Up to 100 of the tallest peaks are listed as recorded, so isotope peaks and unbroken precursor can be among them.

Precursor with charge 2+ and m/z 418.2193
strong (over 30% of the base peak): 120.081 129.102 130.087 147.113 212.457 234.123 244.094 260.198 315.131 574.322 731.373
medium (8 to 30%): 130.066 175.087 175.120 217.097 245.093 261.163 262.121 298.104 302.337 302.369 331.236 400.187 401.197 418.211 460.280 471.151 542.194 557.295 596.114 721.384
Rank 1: NFNEAIK [high, 99%]
Mods: none
Chemical formula: C37H58N10O12
Precursor error: +0.6 ppm
Matched intensity: 65%
Backbone bonds with an ion: 6 of 6
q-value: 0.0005
From protein: Protein TOM71 (TOM71, P38825)
Protein positions: 142-148
Organism: Saccharomyces cerevisiae
Observed mass: 834.424 Da
Assignments: 147.113 (y1), 260.198 (y2), 331.236 (y3), 460.280 (y4), 574.322 (y5), 721.384 (y6), 262.121 (b2), 129.102 (y1-H2O), 130.087 (y1-NH3), 557.295 (y5-NH3), 245.093 (b2-NH3), 234.123 (a2), 244.094 (internal NE), 315.131 (internal NEA), 120.081 (F immonium)

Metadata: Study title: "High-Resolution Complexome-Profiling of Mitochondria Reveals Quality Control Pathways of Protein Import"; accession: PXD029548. The sample was taken from Saccharomyces cerevisiae. Digestion was done with trypsin. The spectra were recorded on Orbitrap Exploris 480.